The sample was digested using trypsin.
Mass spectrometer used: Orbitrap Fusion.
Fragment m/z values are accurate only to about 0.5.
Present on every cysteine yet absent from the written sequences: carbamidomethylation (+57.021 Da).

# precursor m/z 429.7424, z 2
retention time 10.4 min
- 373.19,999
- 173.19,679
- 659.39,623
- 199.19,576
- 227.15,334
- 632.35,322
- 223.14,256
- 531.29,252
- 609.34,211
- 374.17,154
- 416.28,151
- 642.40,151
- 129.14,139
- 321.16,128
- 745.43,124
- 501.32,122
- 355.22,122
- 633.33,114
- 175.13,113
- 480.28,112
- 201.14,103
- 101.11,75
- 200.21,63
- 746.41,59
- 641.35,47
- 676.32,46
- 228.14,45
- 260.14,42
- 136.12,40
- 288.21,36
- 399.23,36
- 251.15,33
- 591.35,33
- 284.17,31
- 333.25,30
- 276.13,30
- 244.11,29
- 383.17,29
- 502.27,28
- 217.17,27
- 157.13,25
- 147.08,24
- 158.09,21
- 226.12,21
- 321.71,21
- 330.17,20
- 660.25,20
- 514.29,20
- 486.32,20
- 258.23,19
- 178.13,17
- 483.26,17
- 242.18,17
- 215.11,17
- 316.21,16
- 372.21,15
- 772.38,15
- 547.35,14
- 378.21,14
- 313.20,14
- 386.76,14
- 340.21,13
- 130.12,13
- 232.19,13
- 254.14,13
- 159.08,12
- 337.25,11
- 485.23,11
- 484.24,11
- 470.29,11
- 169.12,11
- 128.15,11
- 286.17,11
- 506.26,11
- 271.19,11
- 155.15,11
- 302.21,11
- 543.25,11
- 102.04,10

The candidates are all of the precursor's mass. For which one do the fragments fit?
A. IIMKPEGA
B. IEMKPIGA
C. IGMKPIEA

Select A (IIMKPEGA).

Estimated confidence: 99%
Marked peaks: 129.14 y2-H2O, 147.08 y2, 199.19 a2, 227.15 b2, 251.15 y5 2+, 276.13 y3, 330.17 a3, 355.22 y4-H2O, 373.19 y4, 374.17 y4 M+1, 501.32 y5, 502.27 y5 M+1, 632.35 y6, 633.33 y6 M+1, 745.43 y7, 746.41 y7 M+1